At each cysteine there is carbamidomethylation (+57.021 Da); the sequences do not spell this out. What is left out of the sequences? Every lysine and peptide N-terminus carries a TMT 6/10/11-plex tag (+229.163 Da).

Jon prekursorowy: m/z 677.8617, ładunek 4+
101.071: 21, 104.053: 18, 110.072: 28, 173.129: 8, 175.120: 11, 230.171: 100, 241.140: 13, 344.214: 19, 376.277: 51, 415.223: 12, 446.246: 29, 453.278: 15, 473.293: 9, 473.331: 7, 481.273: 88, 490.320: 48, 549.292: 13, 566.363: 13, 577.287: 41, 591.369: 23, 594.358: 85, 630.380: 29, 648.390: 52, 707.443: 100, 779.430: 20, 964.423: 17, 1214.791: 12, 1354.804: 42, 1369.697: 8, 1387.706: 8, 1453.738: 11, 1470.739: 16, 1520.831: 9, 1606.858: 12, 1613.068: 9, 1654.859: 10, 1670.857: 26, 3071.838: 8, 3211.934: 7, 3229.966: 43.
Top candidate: NHILPPM(ox)DHSTISLQMGTNK
Estimated confidence: 99%
Modified residues: oxidation on M7
Formula: C111[13C]8H196N30[15N]2O35S2
Monoisotopic mass: 2707.4191 Da
Explained intensity: 72%
Protein: Calponin-2 (CNN2, Q99439)
Location: 195-214
Precursor neutral mass: 2707.418 Da
Interpreted peaks:
101.071: 21 "imm. Q", 104.053: 18 "imm. M", 110.072: 28 "imm. H", 173.129: 8 "none", 175.120: 11 "none", 230.171: 100 "whole tag", 241.140: 13 "b2++", 344.214: 19 "b1+", 376.277: 51 "y1+", 415.223: 12 "none", 446.246: 29 "none", 453.278: 15 "a2+", 473.293: 9 "y2-NH3+", 473.331: 7 "none", 481.273: 88 "b2+", 490.320: 48 "y2+", 549.292: 13 "none", 566.363: 13 "a3+", 577.287: 41 "none", 591.369: 23 "y3+", 594.358: 85 "b3+", 630.380: 29 "y4-H2O+", 648.390: 52 "y4+", 707.443: 100 "b4+", 779.430: 20 "y5+", 964.423: 17 "none", 1214.791: 12 "none", 1354.804: 42 "none", 1369.697: 8 "b10-H2O+", 1387.706: 8 "b10+", 1453.738: 11 "none", 1470.739: 16 "b11-H2O+", 1520.831: 9 "none", 1606.858: 12 "none", 1613.068: 9 "none", 1654.859: 10 "none", 1670.857: 26 "b13-H2O+", 3071.838: 8 "none", 3211.934: 7 "none", 3229.966: 43 "none".

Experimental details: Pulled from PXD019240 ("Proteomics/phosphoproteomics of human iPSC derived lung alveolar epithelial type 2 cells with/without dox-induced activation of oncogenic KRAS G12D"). Material from Homo sapiens was analysed. Conditions of this sample: strain: iPSC line with NKX2-1 GFP and SFTPC tdTomato reporters; material: iPSC-derived alveolar epithelial type 2 cells; genotype: doxycycline-inducible KRAS G12D in AAVS1; extract: whole proteome; tmt mix: doxycycline vs vehicle. Proteolytic enzyme: trypsin. The peptides were measured on Q Exactive HF-X. Where isotope peaks gave a fragment's charge, it was converted to its singly charged m/z.